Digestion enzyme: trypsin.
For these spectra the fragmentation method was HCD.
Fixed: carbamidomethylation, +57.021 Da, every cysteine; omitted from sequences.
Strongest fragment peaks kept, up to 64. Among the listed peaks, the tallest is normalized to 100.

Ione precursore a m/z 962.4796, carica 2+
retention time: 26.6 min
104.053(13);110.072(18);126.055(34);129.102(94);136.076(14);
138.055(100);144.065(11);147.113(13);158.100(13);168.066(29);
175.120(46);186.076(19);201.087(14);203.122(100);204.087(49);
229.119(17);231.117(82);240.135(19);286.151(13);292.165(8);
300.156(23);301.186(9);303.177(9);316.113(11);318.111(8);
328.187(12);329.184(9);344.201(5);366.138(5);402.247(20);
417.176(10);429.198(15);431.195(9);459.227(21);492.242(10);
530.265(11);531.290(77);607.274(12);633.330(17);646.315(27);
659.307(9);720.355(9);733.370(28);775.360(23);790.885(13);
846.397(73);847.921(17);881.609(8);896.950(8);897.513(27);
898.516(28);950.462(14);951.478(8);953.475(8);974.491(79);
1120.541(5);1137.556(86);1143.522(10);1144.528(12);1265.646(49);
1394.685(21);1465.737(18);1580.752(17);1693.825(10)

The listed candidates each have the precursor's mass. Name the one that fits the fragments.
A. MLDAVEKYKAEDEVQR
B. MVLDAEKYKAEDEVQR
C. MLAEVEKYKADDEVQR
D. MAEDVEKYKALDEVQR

(B)

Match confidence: 0.99
Fragment annotation: 203.122 -> a2 | 1137.556 -> y9 | 231.117 -> b2 | 974.491 -> y8 | 531.290 -> y4 | 846.397 -> y7 | 1265.646 -> y10 | 175.120 -> y1 | 733.370 -> y12++ | 646.315 -> y5 | 775.360 -> y6 | 300.156 -> int(LDA) | 459.227 -> b4 | 1394.685 -> y11 | 402.247 -> y3 | 1465.737 -> y12 | 1580.752 -> y13 | 229.119 -> int(LD) | 633.330 -> y10++ | 429.198 -> int(LDAE) | 136.076 -> immonium Y | 201.087 -> int(AE) | 950.462 -> b8 | 104.053 -> immonium M | 790.885 -> y13++ | 286.151 -> y2-NH3 | 328.187 -> int(VLD) | 316.113 -> int(DAE) | 530.265 -> b5 | 1693.825 -> y14 | 303.177 -> y2 | 329.184 -> int(AEK) | 659.307 -> b6 | 292.165 -> int(KY) | 953.475 -> prec-H2O++ | 896.950 -> y15++ | 344.201 -> b3 | 1120.541 -> y9-NH3